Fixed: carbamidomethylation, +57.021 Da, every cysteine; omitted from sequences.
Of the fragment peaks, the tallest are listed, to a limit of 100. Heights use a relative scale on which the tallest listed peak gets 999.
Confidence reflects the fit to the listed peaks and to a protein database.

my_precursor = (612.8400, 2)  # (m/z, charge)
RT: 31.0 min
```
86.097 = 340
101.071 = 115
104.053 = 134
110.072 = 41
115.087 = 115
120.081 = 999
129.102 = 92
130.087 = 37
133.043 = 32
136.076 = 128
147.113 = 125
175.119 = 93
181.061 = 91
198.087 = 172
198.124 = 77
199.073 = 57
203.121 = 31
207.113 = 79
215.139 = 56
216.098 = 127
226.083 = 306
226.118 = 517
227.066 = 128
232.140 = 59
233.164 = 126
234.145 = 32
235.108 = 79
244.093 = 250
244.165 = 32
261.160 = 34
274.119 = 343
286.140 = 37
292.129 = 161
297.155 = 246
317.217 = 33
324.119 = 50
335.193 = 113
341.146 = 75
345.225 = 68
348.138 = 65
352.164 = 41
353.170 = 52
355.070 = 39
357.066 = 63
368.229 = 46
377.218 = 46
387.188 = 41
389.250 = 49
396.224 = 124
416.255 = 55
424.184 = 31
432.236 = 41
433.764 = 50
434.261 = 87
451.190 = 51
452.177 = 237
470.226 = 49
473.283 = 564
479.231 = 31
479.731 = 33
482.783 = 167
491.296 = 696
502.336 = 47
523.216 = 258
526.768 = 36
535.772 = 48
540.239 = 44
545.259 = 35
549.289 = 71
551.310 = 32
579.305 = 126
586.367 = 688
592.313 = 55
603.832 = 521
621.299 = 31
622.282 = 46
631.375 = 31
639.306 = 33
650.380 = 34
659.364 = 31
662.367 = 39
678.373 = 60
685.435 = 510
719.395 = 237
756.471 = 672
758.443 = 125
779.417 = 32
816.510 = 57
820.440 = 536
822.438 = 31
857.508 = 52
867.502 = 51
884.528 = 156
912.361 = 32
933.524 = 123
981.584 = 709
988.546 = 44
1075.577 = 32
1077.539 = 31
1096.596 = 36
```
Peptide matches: {"QDPQAVLGALGR": 0.99}
PTMs: none; Elemental formula: C52H89N17O17; Monoisotopic mass: 1223.6622 Da; Intensity explained: 58%; From protein: Valine--tRNA ligase (VARS1, P26640); Taxon: Homo sapiens; Neutral mass: 1223.665 Da; Residues the ladder does not order: Q1-D2, G8-A9
Assigned peaks: 175.119 [y1] | 232.140 [y2] | 345.225 [y3] | 473.283 [y5] | 586.367 [y6] | 685.435 [y7] | 756.471 [y8] | 884.528 [y9] | 981.584 [y10] | 491.296 [y10^2+] | 244.093 [b2] | 341.146 [b3] | 540.239 [b5] | 639.306 [b6] | 867.502 [y9-17] | 434.261 [y9-17^2+] | 482.783 [y10-17^2+] | 226.083 [b2-18] | 227.066 [b2-17] | 324.119 [b3-17] | 451.190 [b4-18] | 452.177 [b4-17] | 523.216 [b5-17] | 621.299 [b6-18] | 622.282 [b6-17] | 101.071 [a1] | 216.098 [a2] | 603.832 [parent-18^2+] | 198.124 [int(PQ-28)] | 226.118 [int(PQ)] | 297.155 [int(PQA)] | 396.224 [int(PQAV)] | 86.097 [Imm-L/I]

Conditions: Taxonomy: Homo sapiens. Fragmentation = HCD.